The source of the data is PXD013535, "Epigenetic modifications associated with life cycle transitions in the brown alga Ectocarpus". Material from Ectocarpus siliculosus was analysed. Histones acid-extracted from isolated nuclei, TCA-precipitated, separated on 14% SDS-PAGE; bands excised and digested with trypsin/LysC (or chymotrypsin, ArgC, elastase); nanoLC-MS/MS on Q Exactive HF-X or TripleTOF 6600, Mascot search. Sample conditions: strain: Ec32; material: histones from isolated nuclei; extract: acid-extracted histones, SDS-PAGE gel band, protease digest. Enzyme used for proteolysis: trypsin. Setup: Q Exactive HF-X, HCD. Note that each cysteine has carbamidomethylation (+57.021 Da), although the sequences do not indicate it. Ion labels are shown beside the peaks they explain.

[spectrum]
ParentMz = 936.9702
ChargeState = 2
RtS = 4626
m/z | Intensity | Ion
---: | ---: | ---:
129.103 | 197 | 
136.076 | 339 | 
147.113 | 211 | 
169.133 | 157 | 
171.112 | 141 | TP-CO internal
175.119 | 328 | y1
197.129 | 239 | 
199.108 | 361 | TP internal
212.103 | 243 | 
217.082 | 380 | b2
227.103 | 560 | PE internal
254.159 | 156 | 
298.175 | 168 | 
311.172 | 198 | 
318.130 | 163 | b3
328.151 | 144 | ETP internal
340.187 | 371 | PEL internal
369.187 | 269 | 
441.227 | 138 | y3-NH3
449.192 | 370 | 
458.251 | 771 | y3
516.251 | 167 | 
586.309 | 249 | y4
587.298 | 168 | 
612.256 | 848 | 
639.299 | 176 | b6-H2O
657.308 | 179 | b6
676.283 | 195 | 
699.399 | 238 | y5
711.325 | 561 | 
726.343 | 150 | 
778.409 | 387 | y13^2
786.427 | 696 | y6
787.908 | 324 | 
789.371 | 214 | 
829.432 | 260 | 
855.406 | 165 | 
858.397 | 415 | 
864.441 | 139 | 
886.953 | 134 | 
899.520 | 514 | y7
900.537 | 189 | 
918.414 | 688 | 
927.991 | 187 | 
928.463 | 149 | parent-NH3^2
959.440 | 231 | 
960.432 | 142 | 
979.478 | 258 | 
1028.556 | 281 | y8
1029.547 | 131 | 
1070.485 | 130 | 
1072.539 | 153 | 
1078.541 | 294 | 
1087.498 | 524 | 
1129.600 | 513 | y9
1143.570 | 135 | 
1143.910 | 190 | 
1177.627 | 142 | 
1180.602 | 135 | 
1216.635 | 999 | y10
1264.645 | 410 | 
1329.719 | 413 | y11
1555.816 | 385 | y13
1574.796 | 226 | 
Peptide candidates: {"SETPELSTEISLQPWR": "99%"}
Bond coverage: 12 of 15 | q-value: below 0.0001 | Source protein: Uroporphyrinogen decarboxylase (UROD2, D8LH56) | Residues: 126-141 | Organism: Ectocarpus siliculosus | Observed mass: 1871.926 Da | Order not shown by the fragments: S1-E2, P4-E5, P14-W15